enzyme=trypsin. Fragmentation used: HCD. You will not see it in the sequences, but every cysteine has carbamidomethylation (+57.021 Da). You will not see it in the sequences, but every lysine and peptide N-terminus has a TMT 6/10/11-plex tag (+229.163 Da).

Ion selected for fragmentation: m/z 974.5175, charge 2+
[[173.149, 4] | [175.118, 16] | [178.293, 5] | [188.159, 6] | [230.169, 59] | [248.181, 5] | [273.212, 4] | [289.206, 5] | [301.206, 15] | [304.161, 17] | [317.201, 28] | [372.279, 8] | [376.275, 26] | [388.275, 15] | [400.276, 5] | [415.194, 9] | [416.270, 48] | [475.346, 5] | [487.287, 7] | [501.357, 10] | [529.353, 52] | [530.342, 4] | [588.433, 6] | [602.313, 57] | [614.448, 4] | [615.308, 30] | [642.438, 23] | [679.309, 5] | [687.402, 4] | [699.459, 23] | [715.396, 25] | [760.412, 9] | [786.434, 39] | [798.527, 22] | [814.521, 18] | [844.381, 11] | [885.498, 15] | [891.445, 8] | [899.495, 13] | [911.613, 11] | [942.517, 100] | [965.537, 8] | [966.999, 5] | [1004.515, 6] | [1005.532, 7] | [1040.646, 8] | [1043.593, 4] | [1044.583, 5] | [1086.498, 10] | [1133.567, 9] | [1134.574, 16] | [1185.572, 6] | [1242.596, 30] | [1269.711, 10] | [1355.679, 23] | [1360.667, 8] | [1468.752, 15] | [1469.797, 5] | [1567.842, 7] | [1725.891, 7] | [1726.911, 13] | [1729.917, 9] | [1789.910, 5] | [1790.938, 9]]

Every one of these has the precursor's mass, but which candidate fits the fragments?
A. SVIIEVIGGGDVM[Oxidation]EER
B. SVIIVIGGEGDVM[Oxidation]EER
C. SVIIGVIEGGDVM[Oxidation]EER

C, namely SVIIGVIEGGDVM[Oxidation]EER. Count of matched b and y ions: 9 for A, 9 for B and 12 for C.

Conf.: 99%
Peak identities:
p-CH4SO^2	942.517
cleaved tag	230.169
b3	529.353
b2	416.270
y12-CH4SO	1242.596
y5-CH4SO	615.308
b1	317.201
b5	699.459
b4	642.438
y13-CH4SO	1355.679
b6	798.527
y2	304.161
y1	175.118
y14-CH4SO	1468.752
a2	388.275
b7	911.613
y8-CH4SO	844.381
y10-CH4SO	1086.498
b11	1269.711
a3	501.357
y3-H2O	415.194
b8	1040.646
y11-CH4SO	1185.572
y5	679.309
a1	289.206